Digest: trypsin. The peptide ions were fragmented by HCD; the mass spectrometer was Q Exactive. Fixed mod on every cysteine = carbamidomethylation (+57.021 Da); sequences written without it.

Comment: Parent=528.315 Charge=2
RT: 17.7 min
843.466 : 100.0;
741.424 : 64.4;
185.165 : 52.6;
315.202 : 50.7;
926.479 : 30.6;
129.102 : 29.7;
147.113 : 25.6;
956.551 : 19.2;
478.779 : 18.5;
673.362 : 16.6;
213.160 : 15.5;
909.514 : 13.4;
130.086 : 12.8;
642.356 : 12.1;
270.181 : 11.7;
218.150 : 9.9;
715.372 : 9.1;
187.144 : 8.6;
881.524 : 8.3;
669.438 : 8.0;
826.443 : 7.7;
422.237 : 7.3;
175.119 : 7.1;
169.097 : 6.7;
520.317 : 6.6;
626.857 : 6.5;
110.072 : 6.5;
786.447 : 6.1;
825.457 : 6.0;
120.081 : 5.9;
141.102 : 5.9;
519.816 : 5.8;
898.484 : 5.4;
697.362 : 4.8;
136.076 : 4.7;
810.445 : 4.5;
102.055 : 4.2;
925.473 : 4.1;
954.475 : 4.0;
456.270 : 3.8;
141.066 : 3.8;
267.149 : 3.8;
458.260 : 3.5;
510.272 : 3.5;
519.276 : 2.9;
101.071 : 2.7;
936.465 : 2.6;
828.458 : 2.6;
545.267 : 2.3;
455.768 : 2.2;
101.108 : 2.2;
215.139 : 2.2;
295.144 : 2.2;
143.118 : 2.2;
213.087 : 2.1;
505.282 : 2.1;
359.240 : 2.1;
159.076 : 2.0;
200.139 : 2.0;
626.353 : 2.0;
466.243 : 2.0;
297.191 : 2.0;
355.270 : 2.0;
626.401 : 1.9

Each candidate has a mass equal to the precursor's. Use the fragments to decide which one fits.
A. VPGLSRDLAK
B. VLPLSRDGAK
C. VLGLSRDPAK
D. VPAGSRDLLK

Option: C; peptide: VLGLSRDPAK. The b and y ion matches total 5 for A, 8 for B, 14 for C and 4 for D.

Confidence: 99%
Fragment matches: {"imm(K)": 101.11, "y1-H2O": 129.10, "y1-NH3": 130.09, "internal PA-CO": 141.10, "y1": 147.11, "internal PA": 169.10, "a2": 185.17, "y2-H2O": 200.14, "internal DP": 213.09, "b2": 213.16, "y2": 218.15, "b3": 270.18, "y3-H2O": 297.19, "y3": 315.20, "y8^2": 422.24, "y9^2": 478.78, "b6": 626.40, "y6": 673.36, "b7": 741.42, "y7": 786.45, "y8-H2O": 825.46, "y8-NH3": 826.44, "y8": 843.47, "a9": 881.52, "b9": 909.51, "y9": 956.55}